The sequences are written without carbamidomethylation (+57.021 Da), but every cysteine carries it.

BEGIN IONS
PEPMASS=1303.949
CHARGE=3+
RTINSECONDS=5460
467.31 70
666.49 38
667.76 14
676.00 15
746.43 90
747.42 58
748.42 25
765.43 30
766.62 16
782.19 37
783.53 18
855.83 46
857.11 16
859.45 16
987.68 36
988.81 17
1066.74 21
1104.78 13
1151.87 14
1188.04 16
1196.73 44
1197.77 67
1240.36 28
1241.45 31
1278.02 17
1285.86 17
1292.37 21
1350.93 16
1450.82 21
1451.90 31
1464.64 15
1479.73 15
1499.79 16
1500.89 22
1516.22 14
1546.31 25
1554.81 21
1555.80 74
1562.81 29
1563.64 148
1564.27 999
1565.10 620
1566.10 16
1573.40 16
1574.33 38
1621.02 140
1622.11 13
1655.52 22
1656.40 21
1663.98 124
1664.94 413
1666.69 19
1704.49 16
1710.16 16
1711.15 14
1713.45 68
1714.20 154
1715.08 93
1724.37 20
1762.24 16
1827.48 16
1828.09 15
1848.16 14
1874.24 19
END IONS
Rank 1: QGANIVSLPECFNSPYGTTYFPDYAEKIPGESTQK selected as M+1 (low, 40%) or QGANIVSLPECFN[Deamidated]SPYGTTYFPDYAEKIPGESTQK (very low, 20%)
A deamidated peptide is hard to tell from a heavier isotope of the unmodified one.
Neutral mass: 3908.825 Da (M+1 peak)
Peaks accounted for (first sequence):
1563.64,y(27)^2+
1663.98,y(29)^2+
746.43,y(7)
467.31,b(5)-NH3
1713.45,y(30)^2+
1196.73,y(21)^2+
782.19,y(14)^2+
765.43,b(8)-H2O
1562.81,y(14)
1240.36,y(22)^2+
1554.81,y(27)-H2O^2+
1450.82,y(25)^2+
1066.74,y(19)^2+
766.62,b(8)-H2O isotope

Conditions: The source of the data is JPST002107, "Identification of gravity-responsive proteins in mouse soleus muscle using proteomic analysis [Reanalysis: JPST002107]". The sample was obtained from Mus musculus. For digestion, trypsin was used. For these measurements the instrument was LTQ Orbitrap Elite and fragmentation was done by CID. Expect fragment mass errors of up to 0.5 m/z.